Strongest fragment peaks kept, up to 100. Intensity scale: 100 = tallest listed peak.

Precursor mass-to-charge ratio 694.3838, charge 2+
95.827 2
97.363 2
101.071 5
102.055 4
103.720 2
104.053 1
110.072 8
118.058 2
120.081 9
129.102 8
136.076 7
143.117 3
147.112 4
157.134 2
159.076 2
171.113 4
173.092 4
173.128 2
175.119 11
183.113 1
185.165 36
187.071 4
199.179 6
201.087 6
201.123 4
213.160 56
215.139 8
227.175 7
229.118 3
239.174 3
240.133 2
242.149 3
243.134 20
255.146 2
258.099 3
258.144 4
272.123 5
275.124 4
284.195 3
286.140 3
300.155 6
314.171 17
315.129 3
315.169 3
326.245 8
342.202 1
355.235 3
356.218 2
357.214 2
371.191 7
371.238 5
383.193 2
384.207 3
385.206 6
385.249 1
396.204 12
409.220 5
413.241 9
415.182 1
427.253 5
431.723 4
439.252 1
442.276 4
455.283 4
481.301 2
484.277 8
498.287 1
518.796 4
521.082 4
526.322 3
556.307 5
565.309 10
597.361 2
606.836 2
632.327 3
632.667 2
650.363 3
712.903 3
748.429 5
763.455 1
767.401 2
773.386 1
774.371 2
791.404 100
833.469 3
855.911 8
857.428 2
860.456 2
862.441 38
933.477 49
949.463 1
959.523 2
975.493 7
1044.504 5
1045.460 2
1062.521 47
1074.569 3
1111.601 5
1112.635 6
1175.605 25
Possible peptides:
#1 VLIEAAPEGVSFR | 99%
Molecular formula: C63H102N16O19 | Precursor error: +1.7 ppm | Share of listed intensity explained: 71% | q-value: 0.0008 | From protein: Beta sliding clamp (Pden_2834, A1B5X4) | Location: 33-45 | Protein's organism: Paracoccus denitrificans | Neutral mass: 1386.753 Da | Termini: one end was not made by the enzyme | Order not fixed by the main ion series: V1-L2, P7-E8, G9-V10, S11-F12
Annotated peaks: 102.06: imm. E, 120.08: imm. F, 159.08: int EG-CO, 173.09: int EA-CO, 175.12: y1, 185.17: a2, 187.07: int EG, 199.18: int LI-CO, 201.09: int EA, 213.16: b2, 215.14: int IE-CO, 227.18: int LI, 240.13: int AAP, 243.13: int IE, 272.12: int EAA, 286.14: int EGV, 314.17: int IEA, 326.25: b3, 356.22: int LIE, 383.19: int PEGV, 385.21: int IEAA, 396.20: y7^2, 409.22: y3, 427.25: int LIEA, 431.72: y8^2, 455.28: b4, 526.32: b5, 565.31: y5, 597.36: b6, 774.37: y7-NH3, 791.40: y7, 862.44: y8, 933.48: y9, 1044.50: y10-H2O, 1062.52: y10, 1175.61: y11

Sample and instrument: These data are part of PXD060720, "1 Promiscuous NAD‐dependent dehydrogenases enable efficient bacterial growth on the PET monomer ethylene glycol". Sample organism: Paracoccus denitrificans SD1. Recorded for this sample: material: cells. Digested with trypsin. Acquisition details: instrument Orbitrap Exploris 480, fragmentation HCD.